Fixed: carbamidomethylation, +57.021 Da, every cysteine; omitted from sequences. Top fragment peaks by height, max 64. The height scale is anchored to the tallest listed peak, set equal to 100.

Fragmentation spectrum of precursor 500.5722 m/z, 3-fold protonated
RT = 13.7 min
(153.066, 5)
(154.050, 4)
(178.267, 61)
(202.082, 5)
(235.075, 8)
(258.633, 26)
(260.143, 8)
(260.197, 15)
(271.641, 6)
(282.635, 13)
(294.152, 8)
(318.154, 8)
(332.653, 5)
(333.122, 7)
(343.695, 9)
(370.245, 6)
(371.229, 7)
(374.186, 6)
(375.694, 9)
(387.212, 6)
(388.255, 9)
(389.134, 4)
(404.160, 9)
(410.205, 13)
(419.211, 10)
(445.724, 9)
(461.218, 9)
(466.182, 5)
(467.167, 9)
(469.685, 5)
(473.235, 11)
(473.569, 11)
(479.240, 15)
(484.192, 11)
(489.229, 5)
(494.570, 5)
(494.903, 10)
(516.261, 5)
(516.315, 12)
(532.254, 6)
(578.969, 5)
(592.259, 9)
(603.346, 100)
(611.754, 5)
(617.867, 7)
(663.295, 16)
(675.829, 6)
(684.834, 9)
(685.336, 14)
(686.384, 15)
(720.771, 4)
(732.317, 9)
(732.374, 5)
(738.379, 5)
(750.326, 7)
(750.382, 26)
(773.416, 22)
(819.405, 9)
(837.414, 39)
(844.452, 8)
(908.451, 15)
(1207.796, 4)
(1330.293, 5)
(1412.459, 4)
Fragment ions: 202.082 (NS internal) | 235.075 (SM[Oxidation] internal) | 260.143 (b2) | 260.197 (y2) | 333.122 (NSM internal) | 343.695 (y6-CH4SO++) | 370.245 (y3-H2O) | 371.229 (y3-NH3) | 374.186 (b3) | 375.694 (y6++) | 387.212 (y7-CH4SO++) | 388.255 (y3) | 404.160 (NSMA internal) | 410.205 (y7-H2O++) | 419.211 (y7++) | 445.724 (y8-H2O++) | 461.218 (b4) | 479.240 (prec-CH4SO+++) | 484.192 (b9-NH3++) | 494.570 (prec-H2O+++) | 516.315 (y4) | 592.259 (b5) | 603.346 (y5) | 611.754 (b11-H2O++) | 663.295 (b6) | 675.829 (y12-H2O++) | 684.834 (y12++) | 685.336 (y12++ iso1) | 686.384 (y6-CH4SO) | 732.317 (b7-H2O) | 732.374 (y6-H2O) | 750.326 (b7) | 750.382 (y6) | 773.416 (y7-CH4SO) | 819.405 (y7-H2O) | 837.414 (y7) | 844.452 (y8-CH4SO) | 908.451 (y8)
Shortlist:
* MKNSMASM[Oxidation]SQQLK 0.99
Monoisotopic mass: 1498.6942 Da
Precursor error: +0.4 ppm
Share of listed intensity explained: 67%
Bonds covered: 11 of 12
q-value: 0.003
From protein: Inhibitor of nuclear factor kappa-B kinase subunit beta (IKBKB, O14920)
Taxon: Homo sapiens
Observed mass: 1498.695 Da

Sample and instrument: The sample was taken from Homo sapiens. Sample conditions: material: recombinant IKKbeta with IkBalpha peptide. Peptides were generated by digestion with trypsin. The instrument was Orbitrap Fusion Lumos.